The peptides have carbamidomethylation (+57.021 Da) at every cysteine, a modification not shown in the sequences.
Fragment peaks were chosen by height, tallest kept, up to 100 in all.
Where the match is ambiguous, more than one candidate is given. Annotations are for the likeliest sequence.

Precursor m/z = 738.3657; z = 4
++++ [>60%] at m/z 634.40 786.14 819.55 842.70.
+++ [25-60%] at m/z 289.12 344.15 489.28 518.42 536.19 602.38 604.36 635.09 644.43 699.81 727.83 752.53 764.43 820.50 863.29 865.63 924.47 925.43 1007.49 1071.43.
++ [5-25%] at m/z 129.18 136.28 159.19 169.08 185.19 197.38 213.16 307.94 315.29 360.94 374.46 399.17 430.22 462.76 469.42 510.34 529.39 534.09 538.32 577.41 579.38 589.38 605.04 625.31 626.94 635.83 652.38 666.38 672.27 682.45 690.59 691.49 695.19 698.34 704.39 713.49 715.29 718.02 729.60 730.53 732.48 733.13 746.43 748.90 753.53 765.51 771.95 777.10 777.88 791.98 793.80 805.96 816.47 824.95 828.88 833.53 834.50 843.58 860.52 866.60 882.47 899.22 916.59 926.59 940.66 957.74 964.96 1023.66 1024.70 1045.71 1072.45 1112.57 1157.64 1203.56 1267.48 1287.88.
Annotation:
- y2 +NR, 289.12
- y4 +TV, 489.28
- y5 +D, 604.36
- y6 +C, 764.43
- y7 +C, 924.47
- y8 +M[+15.9949], 1071.43
- y8^2+, 536.19
- y10 +PV, 1267.48
- y10^2+, 634.40
- b2 +IV, 213.16
- b3 +W, 399.17
- b6 +KYE, 819.55
- b7 +P, 916.59
- b10 +KQD, 1287.88
- b10^2+, 644.43
- b13^2+ +PSV, 786.14
- b14^2+ +I, 842.70
- b16^2+ +PV, 940.66
- b4-17, 510.34
- a2, 185.19
- imm. Y, 136.28
- imm. W, 159.19
- y6 M+1, 765.51
- b6 M+1, 820.50
- y7 M+1, 925.43
- y8 M+1, 1072.45
Candidates:
1. IVWKYEPKQDPSVIPVM[+15.9949]CCDTVNR	99%
Elemental formula: C129H204N34O39S3; Monoisotopic mass: 2949.4187 Da; Bonds covered: 13 of 23; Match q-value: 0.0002; Precursor neutral mass: 2949.434 Da

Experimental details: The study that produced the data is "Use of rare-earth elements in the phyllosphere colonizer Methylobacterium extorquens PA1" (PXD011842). This one is from Methylorubrum extorquens PA1. The sample: strain: PA1; material: bacterial cells; setting: in planta (Arabidopsis thaliana phyllosphere). The digest was prepared with trypsin. Instrument used: Orbitrap Fusion. Fragmentation used: HCD. MS2 resolution: low (0.5 m/z tolerance).